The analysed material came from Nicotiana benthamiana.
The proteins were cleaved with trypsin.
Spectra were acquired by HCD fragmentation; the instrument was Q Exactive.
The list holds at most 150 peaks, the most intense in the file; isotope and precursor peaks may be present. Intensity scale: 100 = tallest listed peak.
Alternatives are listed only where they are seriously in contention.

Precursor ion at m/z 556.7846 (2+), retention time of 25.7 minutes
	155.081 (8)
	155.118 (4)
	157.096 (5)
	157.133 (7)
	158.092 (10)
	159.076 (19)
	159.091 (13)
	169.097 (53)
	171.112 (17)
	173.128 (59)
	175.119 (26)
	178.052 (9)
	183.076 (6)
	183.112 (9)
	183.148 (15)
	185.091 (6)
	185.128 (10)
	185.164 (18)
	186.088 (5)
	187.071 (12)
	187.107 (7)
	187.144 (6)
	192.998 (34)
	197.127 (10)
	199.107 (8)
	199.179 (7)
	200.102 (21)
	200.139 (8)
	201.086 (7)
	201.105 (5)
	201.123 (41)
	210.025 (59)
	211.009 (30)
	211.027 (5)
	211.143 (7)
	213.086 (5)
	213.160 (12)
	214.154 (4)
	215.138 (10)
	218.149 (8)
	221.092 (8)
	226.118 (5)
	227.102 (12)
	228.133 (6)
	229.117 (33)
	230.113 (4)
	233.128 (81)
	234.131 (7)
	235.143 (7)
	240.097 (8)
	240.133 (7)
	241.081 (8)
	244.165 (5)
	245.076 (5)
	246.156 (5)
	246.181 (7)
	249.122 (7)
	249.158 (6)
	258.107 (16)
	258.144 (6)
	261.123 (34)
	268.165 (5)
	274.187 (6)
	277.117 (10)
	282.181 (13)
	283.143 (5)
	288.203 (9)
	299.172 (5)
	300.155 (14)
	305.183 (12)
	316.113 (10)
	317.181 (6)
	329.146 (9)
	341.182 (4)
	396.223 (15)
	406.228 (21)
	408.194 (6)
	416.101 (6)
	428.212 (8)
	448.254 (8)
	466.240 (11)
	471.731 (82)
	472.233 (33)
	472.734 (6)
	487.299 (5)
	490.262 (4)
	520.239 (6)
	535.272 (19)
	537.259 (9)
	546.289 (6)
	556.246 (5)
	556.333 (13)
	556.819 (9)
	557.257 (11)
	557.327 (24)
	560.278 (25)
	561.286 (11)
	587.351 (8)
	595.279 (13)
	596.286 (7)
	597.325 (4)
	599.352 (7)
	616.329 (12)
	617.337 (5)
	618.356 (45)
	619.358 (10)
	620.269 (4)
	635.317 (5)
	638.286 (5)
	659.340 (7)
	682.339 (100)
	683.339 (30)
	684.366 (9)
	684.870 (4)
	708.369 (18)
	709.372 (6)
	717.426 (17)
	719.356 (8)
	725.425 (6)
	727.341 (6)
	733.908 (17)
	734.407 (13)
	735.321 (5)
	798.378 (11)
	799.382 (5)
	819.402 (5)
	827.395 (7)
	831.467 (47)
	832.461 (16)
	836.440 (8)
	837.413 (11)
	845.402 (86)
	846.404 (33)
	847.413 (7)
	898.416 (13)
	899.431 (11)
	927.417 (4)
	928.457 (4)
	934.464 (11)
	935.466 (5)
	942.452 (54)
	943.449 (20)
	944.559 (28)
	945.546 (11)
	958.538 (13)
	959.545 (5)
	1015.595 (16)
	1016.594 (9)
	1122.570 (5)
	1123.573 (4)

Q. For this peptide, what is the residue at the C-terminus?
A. K, lysine.

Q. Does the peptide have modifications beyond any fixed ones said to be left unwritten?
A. No, nothing to report.

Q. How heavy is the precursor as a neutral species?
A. Using (m/z − 1.00728) × 2, the mass is 1111.555 Da.

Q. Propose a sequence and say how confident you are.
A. GIPYFETSAK
Probability: 99%

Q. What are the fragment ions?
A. 218.149 = y2, 305.183 = y3, 406.228 = y4, 535.272 = y5, 682.339 = y6, 845.402 = y7, 942.452 = y8, 471.731 = y8 2+, 171.112 = b2, 268.165 = b3, 200.139 = y2-H2O, 201.123 = y2-NH3, 827.395 = y7-H2O, 472.233 = y8 2+ M+1, 472.734 = y8 2+ M+2, 683.339 = y6 M+1, 846.404 = y7 M+1, 847.413 = y7 M+2, 943.449 = y8 M+1

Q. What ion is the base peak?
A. At m/z 682.339 the ion is y6, which denotes the last 6 residues (FETSAK), charge 1+.

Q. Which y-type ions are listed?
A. y2, y3, y4, y5, y6, y7 and y8.